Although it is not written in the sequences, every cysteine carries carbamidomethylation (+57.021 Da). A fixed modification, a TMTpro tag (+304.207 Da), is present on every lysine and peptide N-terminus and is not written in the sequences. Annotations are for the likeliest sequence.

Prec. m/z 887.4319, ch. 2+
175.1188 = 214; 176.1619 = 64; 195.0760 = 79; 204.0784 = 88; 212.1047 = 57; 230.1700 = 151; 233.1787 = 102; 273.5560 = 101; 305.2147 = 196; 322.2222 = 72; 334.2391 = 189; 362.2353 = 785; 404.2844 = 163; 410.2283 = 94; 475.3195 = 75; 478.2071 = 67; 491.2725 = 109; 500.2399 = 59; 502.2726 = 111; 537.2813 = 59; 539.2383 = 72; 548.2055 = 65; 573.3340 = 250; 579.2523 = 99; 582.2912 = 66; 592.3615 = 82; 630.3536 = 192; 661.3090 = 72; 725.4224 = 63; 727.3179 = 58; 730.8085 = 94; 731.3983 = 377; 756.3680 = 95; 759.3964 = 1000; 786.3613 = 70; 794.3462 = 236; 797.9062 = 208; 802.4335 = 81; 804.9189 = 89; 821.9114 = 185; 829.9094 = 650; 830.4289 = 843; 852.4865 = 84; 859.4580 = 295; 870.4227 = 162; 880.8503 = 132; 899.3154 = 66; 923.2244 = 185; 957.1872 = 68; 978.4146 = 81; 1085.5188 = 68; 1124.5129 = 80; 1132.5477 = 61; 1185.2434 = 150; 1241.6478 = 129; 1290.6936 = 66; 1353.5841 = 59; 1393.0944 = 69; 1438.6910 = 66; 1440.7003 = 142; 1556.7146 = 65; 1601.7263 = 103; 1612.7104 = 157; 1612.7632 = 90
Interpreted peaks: 175.1188 y(1), 478.2071 y(4), 579.2523 y(5), 794.3462 y(7), 404.2844 b(1), 592.3615 b(3), 305.2147 cleaved tag
Likeliest peptide: VTSVSSDSQTGMDR 0.90
PTMs: only the fixed ones
Intensity explained: 10%
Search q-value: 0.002
Protein: Receptor-type tyrosine-protein phosphatase zeta (PTPRZ1, P23471)
Position in protein: 1487-1500
Organism: Homo sapiens
Order not fixed by the main ion series: T2-S3, V4-D7, S8-Q9, G11-D13

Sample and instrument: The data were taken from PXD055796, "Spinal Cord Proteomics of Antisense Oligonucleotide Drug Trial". Species: Homo sapiens. Experimental condition: run type: fraction series; material: spinal cord tissue; extract: high-pH reversed-phase peptide fraction; fraction: 54. Proteins were digested with trypsin. Instrument: Orbitrap Astral, HCD.